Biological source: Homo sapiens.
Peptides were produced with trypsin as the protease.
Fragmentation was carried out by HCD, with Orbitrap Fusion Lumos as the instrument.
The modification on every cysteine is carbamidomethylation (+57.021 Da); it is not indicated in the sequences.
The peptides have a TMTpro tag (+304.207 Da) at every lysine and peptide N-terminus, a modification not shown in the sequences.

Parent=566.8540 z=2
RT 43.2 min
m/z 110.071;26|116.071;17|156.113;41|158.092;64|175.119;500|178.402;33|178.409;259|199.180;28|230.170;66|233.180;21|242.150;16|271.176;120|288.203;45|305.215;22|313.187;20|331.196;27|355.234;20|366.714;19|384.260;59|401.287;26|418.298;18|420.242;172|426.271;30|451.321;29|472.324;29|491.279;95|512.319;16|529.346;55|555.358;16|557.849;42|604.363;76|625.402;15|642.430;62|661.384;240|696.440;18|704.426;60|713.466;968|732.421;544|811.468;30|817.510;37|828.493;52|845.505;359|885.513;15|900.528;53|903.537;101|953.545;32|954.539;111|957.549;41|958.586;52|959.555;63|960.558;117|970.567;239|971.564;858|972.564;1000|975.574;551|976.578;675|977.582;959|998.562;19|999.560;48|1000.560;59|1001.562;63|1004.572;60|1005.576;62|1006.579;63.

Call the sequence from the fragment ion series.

Neutral mass 1131.693 Da (precursor m/z 566.8540, 2+).

The y-ion series, read from the C-terminus, with a start of 19.018 (water plus a proton):
y1 175.119: +156.101 = R
y2 288.203: +113.084 = L/I
y3 401.287: +113.084 = L/I
y4 472.324: +71.037 = A
y5 529.346: +57.022 = G
y6 642.430: +113.084 = L/I
y7 713.466: +71.036 = A
The whole peptide (MH+) lies 419.23 above the last y ion, matching D with the terminal +304.21

b series, N-terminal residue first, counted from a proton (1.007):
b1 420.242: +419.235 = D with the terminal +304.21
b2 491.279: +71.037 = A
b3 604.363: +113.084 = L/I
b4 661.384: +57.021 = G
b5 732.421: +71.037 = A
b6 845.505: +113.084 = L/I
b7 958.586: +113.081 = L/I
From the last b ion up to MH+ less water: 156.10 = R

The peptide that matches is DALGALLR, with a calculated mass of 1131.694 Da. The ladders do not distinguish L from I.

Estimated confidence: almost certain, 99%
Fragment annotation: y1 at 175.119, y2 at 288.203, y3 at 401.287, y4 at 472.324, y5 at 529.346, y6 at 642.430, y7 at 713.466, b1 at 420.242, b2 at 491.279, b3 at 604.363, b4 at 661.384, b5 at 732.421, b6 at 845.505, b7 at 958.586, y1-NH3 at 158.092, y2-NH3 at 271.176, y3-NH3 at 384.260, y5-NH3 at 512.319, y6-NH3 at 625.402, y7-NH3 at 696.440, a5 at 704.426, a6 at 817.510, precursor-H2O(2+) at 557.849, internal ALG at 242.150, internal ALGA at 313.187, internal LGAL at 355.234, cleaved tag at 305.215